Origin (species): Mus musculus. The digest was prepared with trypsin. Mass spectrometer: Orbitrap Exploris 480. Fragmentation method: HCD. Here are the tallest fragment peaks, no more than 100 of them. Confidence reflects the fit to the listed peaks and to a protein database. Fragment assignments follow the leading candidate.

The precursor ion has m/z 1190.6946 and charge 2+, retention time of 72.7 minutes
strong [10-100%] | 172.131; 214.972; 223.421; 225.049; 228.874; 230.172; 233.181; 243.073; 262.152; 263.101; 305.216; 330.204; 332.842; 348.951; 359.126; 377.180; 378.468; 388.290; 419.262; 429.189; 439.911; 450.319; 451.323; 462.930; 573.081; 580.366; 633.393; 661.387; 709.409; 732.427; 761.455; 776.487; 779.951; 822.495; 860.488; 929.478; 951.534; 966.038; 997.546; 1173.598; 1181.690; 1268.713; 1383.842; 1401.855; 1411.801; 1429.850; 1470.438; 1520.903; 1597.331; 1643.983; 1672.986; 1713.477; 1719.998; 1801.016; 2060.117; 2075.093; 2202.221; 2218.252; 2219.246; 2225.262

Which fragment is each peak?
y1 = 451.323; y2 = 580.366; y3 = 709.409; y4 = 822.495; y5 = 951.534; y6 = 1383.842; y7 = 1520.903; y9 = 1719.998; b1 = 419.262; b3 = 661.387; b4 = 732.427; b5 = 860.488; b6 = 997.546; b7 = 1429.850; b8++ = 779.951; b10 = 1801.016; a3 = 633.393; a7 = 1401.855; precursor-H2O++ = 1181.690; intact tag = 305.216

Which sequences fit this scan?
[TMTpro]-NLEAQHK[TMTpro]ELEEK[TMTpro]
Est. probability: 99%
Competing matches: none close